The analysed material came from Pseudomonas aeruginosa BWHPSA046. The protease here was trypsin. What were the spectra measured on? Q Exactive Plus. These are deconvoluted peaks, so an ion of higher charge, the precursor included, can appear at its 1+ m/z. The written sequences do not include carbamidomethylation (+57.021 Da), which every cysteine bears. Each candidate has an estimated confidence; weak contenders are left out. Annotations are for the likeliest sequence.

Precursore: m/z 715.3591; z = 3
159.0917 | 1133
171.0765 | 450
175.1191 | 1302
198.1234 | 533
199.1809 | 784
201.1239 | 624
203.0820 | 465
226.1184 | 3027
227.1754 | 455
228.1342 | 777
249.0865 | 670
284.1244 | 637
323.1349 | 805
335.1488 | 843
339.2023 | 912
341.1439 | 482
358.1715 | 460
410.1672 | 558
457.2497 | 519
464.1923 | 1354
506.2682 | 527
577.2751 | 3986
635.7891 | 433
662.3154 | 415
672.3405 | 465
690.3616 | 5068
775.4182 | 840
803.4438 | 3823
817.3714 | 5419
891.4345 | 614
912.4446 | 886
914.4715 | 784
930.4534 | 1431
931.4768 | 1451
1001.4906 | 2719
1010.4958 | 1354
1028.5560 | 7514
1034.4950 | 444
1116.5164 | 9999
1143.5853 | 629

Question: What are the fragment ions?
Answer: b10 = 1116.5164 | y8 = 1028.5560 | b7 = 817.3714 | y5 = 690.3616 | y4 = 577.2751 | y6 = 803.4438 | int(PQ) = 226.1184 | b9 = 1001.4906 | b8 = 930.4534 | y3 = 464.1923 | y1 = 175.1191 | int(PQL) = 339.2023 | b8-H2O = 912.4446 | y2 = 335.1488 | int(LL-CO) = 199.1809 | y7-NH3 = 914.4715 | int(ADP) = 284.1244 | y9 = 1143.5853 | int(LS) = 201.1239 | int(PQ-CO) = 198.1234 | y8-NH3^2 = 506.2682 | y7-H2O^2 = 457.2497 | int(DPQ) = 341.1439 | int(LL) = 227.1754 | b12-H2O^2 = 662.3154

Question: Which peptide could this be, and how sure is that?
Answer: DRLSETDLADPQLLLECR, probability 99%

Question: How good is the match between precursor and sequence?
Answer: Since the calculated m/z is 715.3599, the error works out to -1.1 ppm.

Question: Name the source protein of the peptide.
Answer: N-succinylarginine dihydrolase (astB, O50175), residues 410 to 427.

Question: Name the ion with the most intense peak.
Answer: The signal at m/z 1116.5164 corresponds to b10, namely the first 10 residues (DRLSETDLAD), charge 1+.

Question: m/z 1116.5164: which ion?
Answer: At m/z 1116.5164 the ion is b10, which denotes the first 10 residues (DRLSETDLAD), charge 1+.